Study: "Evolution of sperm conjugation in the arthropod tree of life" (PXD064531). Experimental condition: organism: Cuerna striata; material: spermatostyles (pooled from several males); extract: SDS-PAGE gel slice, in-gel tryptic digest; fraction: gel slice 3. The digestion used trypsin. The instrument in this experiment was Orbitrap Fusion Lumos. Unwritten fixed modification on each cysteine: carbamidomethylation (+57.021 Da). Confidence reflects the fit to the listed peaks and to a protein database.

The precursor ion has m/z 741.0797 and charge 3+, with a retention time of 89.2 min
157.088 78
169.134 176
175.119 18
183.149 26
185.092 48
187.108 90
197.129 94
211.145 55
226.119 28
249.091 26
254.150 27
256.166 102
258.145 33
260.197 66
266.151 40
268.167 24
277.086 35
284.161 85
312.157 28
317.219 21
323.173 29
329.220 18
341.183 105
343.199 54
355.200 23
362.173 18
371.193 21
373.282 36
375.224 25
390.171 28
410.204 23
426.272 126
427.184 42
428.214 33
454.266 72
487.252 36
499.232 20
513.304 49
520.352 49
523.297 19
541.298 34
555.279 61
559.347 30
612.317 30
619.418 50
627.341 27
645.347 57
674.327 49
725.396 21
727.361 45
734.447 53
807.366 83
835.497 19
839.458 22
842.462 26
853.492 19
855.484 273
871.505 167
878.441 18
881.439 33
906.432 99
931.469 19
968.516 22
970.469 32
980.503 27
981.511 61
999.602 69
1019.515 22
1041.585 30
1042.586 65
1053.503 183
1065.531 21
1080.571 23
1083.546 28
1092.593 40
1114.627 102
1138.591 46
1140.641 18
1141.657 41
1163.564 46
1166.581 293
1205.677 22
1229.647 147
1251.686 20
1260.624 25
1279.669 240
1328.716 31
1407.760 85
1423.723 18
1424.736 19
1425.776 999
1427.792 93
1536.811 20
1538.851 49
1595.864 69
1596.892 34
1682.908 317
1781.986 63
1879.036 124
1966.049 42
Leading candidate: GVVSPVSGLPVDDKHDVFLLK
Confidence: 0.99
Molecular formula: C102H165N25O30; Calculated mass: 2220.2154 Da; Share of listed intensity explained: 57%; Bonds covered: 17 of 20; Order taken from the database: G1-V3, L20-K21
Identified fragments: 169.13 PV-CO internal; 183.15 LP-CO internal; 185.09 SP internal; 187.11 VS internal; 197.13 PV internal; 211.15 LP internal; 256.17 b3; 258.15 SGL internal; 260.20 y2; 266.15 VSP-H2O internal; 268.17 GLP internal; 284.16 VSP internal; 312.16 PVD internal; 341.18 PVSG internal; 343.20 b4; 355.20 SGLP internal; 362.17 DVF internal; 371.19 SPVS internal; 373.28 y3; 427.18 PVDD internal; 454.27 PVSGL internal; 499.23 HDVF internal; 520.35 y4; 555.28 PVDDK internal; 619.42 y5; 734.45 y6; 853.49 y7-H2O; 871.51 y7; 981.51 b19^2; 999.60 y8; 1114.63 y9; 1229.65 y10; 1328.72 y11; 1407.76 y12-H2O; 1425.78 y12; 1538.85 y13; 1595.86 y14; 1682.91 y15; 1781.99 y16; 1879.04 y17; 1966.05 y18